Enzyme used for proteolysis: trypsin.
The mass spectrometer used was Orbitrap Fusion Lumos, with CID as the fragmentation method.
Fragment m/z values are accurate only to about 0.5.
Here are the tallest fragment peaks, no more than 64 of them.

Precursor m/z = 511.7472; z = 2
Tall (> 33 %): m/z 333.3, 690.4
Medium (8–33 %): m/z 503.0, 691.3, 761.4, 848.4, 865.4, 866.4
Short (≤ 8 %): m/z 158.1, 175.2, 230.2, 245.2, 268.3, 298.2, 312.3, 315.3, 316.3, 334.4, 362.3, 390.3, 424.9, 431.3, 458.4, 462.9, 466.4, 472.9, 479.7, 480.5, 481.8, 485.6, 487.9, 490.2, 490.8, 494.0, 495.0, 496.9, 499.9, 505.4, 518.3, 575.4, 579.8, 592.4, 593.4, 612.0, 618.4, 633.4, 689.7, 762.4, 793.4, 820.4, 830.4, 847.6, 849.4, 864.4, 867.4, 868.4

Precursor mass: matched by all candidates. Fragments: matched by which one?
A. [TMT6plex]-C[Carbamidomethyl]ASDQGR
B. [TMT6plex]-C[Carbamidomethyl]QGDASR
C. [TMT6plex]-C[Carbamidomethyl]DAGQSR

Select B ([TMT6plex]-C[Carbamidomethyl]QGDASR).

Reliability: confident, 99%
Interpreted peaks: y1-17 at 158.1; y1 at 175.2; y2-17 at 245.2; y3-18 at 315.3; y3 at 333.3; b1 at 390.3; prec-18^2 at 503.0; y5 at 505.4; b2 at 518.3; b3 at 575.4; y6 at 633.4; b4 at 690.4; b4+i at 691.3; b5 at 761.4; b5+i at 762.4; b6-18 at 830.4; b6 at 848.4; b6+i at 849.4